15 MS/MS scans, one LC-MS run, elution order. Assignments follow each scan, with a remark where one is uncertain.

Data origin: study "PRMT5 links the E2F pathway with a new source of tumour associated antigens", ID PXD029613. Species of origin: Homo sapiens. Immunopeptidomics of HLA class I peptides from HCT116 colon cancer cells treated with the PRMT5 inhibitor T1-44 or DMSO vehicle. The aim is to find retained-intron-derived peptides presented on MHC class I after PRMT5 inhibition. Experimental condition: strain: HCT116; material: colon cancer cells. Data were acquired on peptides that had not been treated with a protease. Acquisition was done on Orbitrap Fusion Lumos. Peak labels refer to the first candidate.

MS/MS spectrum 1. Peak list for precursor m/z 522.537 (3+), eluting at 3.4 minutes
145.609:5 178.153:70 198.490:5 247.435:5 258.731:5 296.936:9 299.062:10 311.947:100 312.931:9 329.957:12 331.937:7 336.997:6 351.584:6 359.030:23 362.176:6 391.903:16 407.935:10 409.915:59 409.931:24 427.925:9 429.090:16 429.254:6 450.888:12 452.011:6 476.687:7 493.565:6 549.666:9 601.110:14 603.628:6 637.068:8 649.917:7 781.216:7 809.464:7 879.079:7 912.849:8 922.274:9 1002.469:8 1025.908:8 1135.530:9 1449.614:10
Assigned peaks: none made
Assignment: not identified

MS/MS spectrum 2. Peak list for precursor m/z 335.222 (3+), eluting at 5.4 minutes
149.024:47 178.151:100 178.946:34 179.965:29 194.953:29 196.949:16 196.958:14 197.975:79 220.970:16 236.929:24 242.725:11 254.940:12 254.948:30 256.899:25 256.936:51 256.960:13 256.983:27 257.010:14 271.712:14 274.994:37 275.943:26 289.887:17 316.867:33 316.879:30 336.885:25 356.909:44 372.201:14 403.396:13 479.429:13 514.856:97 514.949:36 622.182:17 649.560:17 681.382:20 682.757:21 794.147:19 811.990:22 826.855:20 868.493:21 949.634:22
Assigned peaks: none made
Assignment: not identified

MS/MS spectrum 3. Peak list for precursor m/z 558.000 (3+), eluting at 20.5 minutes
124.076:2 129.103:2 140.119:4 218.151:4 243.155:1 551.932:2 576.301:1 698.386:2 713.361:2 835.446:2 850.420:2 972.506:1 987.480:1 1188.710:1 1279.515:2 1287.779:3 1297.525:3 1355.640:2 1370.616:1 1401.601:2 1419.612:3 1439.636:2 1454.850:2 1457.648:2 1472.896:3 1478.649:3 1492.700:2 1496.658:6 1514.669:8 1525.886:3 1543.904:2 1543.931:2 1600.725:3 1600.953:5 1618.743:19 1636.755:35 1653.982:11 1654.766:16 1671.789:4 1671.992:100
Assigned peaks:
129.103 y1-H2O
218.151 y2
1188.710 y11
1287.779 y12
1454.850 b15
1472.896 y14
1525.886 b16
1543.931 y15
1600.953 y16
1671.992 p
Assignment: AGAGKVTKSAQKAQKAK, fairly confident, 90%

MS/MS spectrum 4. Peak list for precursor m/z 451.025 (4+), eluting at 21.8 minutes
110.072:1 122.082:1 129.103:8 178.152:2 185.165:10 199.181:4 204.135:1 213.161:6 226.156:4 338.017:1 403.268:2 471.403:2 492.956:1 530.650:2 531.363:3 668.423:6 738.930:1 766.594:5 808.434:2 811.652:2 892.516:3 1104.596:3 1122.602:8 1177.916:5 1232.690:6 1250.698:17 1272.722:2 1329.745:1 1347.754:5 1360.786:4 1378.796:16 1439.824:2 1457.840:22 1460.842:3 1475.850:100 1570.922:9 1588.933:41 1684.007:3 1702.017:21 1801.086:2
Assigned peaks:
110.072 immonium H
129.103 y1-H2O
185.165 a2
204.135 y2
213.161 b2
226.156 internal PK
403.268 y4
531.363 y5
668.423 y6
892.516 y8
1104.596 y10-H2O
1122.602 y10
1232.690 y11-H2O
1250.698 y11
1360.786 y12-H2O
1378.796 y12
1457.840 y13-H2O
1475.850 y13
1570.922 y14-H2O
1588.933 y14
1684.007 y15-H2O
1702.017 y15
1801.086 p
Assignment: VLLPKKTESHHKAKGK, confident, 99%

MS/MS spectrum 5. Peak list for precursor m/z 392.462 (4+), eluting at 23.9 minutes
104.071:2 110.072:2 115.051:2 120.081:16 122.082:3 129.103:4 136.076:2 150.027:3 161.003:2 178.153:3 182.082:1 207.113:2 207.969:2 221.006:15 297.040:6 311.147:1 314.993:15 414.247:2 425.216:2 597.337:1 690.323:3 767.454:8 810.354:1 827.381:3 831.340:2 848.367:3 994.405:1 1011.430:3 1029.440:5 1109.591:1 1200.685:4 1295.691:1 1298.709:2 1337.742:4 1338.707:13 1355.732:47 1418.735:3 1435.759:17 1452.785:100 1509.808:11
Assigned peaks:
115.051 b2
136.076 immonium Y
425.216 y3
1298.709 y10
1338.707 y11-NH3
1355.732 y11
1435.759 y12-NH3
1452.785 y12
1509.808 y13
Assignment: GGPGARARYQKSYR, fairly confident, 90%

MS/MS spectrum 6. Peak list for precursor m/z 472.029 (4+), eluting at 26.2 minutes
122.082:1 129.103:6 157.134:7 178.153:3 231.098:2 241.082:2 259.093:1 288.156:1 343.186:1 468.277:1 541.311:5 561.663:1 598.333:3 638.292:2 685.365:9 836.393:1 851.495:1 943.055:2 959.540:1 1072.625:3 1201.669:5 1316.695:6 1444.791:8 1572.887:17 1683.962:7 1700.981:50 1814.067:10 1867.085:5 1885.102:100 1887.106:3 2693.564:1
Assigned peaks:
157.134 a2
943.055 p²⁺
959.540 y8
1072.625 y9
1201.669 y10
1316.695 y11
1444.791 y12
1572.887 y13
1683.962 y14-NH3
1700.981 y14
1814.067 y15
1885.102 p
Assignment: AIKKKDELERVAKSNR, confident, 99%

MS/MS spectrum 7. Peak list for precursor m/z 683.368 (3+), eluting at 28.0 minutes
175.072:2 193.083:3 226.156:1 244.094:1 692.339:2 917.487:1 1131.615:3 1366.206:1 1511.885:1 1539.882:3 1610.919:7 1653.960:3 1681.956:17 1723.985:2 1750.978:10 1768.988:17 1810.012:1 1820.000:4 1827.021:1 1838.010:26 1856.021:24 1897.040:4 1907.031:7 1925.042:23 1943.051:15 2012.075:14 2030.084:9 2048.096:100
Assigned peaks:
175.072 y2-H2O
193.083 y2
226.156 internal PK
692.339 b6
917.487 b8
1131.615 y12
1511.885 a14
1539.882 b14
1610.919 b15
1653.960 a16
1681.956 b16
1750.978 b17-H2O
1768.988 b17
1838.010 b18-H2O
1856.021 b18
1925.042 b19-H2O
1943.051 b19
2048.096 p
Assignment: FREGTTPKPKRAAVAASSSS, fairly confident, 90%

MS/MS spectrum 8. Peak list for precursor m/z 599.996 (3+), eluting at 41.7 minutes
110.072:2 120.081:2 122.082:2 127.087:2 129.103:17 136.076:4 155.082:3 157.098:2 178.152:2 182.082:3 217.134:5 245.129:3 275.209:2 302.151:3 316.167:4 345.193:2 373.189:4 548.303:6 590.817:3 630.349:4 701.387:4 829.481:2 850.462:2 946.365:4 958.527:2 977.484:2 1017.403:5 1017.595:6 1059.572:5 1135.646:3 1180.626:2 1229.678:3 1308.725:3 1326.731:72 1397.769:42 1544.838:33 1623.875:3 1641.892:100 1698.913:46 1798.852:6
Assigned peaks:
120.081 immonium F
127.087 internal GP-CO
129.103 a2
155.082 internal GP
157.098 b2
217.134 internal PF-CO
245.129 internal PF
275.209 y2
302.151 internal GPF
316.167 internal PFA
373.189 internal GPFA
630.349 y5
701.387 y6
829.481 y7
958.527 y8
1059.572 y9
1229.678 y11
1308.725 y12-H2O
1326.731 y12
1397.769 y13
1544.838 y14
1623.875 y15-H2O
1641.892 y15
1698.913 y16
Assignment: VGPFAPGITEKAPEEKK, confident, 99%

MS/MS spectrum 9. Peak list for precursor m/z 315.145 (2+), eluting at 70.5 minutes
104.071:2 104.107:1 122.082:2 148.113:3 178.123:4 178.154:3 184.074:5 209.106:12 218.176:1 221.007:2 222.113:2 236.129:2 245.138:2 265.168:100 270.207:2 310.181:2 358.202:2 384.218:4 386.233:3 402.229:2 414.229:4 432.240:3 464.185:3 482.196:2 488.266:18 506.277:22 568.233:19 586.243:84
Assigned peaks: none made
Assignment: no reliable match

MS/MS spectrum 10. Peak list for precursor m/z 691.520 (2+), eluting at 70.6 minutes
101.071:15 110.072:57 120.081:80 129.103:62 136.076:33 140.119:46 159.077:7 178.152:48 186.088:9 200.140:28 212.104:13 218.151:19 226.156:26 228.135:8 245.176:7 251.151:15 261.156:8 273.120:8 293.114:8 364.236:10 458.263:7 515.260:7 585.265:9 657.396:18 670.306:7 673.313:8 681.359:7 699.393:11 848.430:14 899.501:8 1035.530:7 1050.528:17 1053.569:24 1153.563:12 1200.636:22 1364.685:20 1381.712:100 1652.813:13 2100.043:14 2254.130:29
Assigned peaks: none made
Assignment: no peptide assigned

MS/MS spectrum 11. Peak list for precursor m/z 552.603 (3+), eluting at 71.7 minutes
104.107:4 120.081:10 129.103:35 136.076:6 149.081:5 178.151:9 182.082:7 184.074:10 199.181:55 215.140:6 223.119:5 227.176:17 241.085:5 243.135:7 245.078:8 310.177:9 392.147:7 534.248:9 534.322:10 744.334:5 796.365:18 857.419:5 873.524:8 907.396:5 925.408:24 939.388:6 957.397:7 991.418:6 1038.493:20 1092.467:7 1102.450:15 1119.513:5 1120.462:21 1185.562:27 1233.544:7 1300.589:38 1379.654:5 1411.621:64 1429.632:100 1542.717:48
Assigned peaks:
120.081 immonium F
136.076 immonium Y
182.082 y1
199.181 a2
215.140 internal LE-CO
227.176 b2
243.135 internal LE
245.078 internal ED
310.177 y2
392.147 internal EDF
796.365 y6
907.396 y7-H2O
925.408 y7
1038.493 y8
1185.562 y9
1300.589 y10
1411.621 y11-H2O
1429.632 y11
1542.717 y12
Assignment: LLEDFLEHEGYKY, confident, 99%

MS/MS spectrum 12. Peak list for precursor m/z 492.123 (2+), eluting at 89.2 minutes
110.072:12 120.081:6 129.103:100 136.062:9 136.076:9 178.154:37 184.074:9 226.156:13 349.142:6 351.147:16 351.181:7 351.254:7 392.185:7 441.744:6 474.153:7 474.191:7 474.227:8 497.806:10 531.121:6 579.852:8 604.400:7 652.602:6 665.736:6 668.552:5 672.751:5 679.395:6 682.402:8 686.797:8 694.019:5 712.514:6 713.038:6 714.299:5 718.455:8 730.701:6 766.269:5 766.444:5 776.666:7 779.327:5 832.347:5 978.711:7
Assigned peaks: none made
Assignment: no reliable match

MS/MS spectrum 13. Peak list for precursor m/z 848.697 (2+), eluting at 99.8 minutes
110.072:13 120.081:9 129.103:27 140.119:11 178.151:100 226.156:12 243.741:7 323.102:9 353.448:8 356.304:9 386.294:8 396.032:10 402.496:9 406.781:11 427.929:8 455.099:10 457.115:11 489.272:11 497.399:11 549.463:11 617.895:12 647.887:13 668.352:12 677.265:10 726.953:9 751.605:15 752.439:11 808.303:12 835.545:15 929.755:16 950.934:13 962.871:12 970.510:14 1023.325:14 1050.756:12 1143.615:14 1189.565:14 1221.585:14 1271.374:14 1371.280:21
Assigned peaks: none made
Assignment: not identified

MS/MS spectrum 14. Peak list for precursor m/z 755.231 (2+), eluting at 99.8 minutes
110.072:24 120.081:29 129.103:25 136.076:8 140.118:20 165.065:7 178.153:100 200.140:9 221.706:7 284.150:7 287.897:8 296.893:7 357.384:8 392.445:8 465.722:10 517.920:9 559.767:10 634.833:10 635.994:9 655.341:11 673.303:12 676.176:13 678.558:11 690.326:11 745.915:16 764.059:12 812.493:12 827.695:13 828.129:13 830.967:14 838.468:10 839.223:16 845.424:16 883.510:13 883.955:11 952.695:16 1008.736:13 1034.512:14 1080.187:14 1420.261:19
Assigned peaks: none made
Assignment: unknown

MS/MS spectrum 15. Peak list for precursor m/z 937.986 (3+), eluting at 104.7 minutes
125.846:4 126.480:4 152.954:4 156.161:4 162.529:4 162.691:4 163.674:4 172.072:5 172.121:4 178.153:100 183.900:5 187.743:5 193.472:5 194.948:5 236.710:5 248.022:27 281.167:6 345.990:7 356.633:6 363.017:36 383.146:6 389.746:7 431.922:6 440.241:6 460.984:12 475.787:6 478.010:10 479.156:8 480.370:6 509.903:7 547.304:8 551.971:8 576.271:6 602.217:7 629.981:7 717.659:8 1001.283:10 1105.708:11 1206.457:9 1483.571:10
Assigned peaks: none made
Assignment: none found